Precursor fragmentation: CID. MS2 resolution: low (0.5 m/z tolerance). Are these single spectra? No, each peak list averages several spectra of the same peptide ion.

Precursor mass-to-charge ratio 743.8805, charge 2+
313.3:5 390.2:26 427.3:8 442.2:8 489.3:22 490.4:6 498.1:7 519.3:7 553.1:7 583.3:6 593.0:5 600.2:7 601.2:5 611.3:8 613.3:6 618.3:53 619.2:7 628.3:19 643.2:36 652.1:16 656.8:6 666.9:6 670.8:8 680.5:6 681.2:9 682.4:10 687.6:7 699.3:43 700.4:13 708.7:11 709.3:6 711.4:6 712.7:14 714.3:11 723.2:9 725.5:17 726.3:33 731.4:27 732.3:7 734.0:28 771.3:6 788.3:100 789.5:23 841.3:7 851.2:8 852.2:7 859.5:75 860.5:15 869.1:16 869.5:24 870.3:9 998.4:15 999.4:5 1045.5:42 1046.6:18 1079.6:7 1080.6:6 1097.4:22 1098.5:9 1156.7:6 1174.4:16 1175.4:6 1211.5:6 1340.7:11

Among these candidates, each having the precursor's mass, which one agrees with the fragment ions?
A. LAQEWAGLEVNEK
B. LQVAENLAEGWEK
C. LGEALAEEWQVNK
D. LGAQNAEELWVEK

The peptide is LAQEWAGLEVNEK (A).

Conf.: near certain, 99%
Fragment matches: 390.2 y3, 489.3 y4, 618.3 y5, 731.4 y6, 788.3 y7, 859.5 y8, 1045.5 y9, 1174.4 y10, 652.1 y11++, 687.6 y12++, 313.3 b3, 442.2 b4, 628.3 b5, 699.3 b6, 869.5 b8, 998.4 b9, 1097.4 b10, 1211.5 b11, 1340.7 b12, 714.3 y6-NH3, 771.3 y7-NH3, 1156.7 y10-H2O, 611.3 b5-NH3, 681.2 b6-H2O, 682.4 b6-NH3, 1079.6 b10-H2O, 490.4 y4 13C, 619.2 y5 13C, 700.4 b6 13C, 732.3 y6 13C, 860.5 y8 13C, 999.4 b9 13C, 1046.6 y9 13C, 1098.5 b10 13C, 1175.4 y10 13C